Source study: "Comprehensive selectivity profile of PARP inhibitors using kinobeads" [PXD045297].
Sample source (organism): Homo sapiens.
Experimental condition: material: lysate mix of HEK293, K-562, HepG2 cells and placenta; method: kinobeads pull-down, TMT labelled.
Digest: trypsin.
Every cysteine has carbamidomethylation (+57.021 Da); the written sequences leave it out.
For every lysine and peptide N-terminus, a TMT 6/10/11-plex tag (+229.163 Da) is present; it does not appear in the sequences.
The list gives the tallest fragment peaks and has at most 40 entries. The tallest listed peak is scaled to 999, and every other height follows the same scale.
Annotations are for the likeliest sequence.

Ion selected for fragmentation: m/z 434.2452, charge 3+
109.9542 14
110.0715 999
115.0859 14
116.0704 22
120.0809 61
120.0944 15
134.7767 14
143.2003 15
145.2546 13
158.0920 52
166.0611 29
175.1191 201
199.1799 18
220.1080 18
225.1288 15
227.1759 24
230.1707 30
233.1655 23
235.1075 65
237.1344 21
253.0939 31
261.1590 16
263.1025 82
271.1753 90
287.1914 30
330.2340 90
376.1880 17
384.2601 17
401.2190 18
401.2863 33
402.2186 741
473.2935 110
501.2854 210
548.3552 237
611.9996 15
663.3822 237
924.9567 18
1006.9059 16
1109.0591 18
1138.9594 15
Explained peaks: y1 +R (175.1191), y3 +LL (401.2863), y4 +F (548.3552), y5 +D (663.3822), b1 +G (287.1914), b2 +D (402.2186), b3 +V (501.2854), y1-NH3 (158.0920), y2-NH3 (271.1753), y3-NH3 (384.2601), a3 (473.2935), internal LL-CO (199.1799), internal LL (227.1759), internal FL-CO (233.1655), internal DF-CO (235.1075), internal VH (237.1344), internal HD (253.0939), internal FL (261.1590), internal DF (263.1025), internal DFL (376.1880), immonium H (110.0715), immonium F (120.0809), intact tag (230.1707)
Candidates:
  GDVHDFLLR | near certain
PTMs: only the fixed ones; Molecular formula: C56[13C]4H94N15[15N]O16; Precursor mass error: -0.0 ppm; Share of listed intensity explained: 90%; From protein: Ferrochelatase, mitochondrial (FECH, P22830)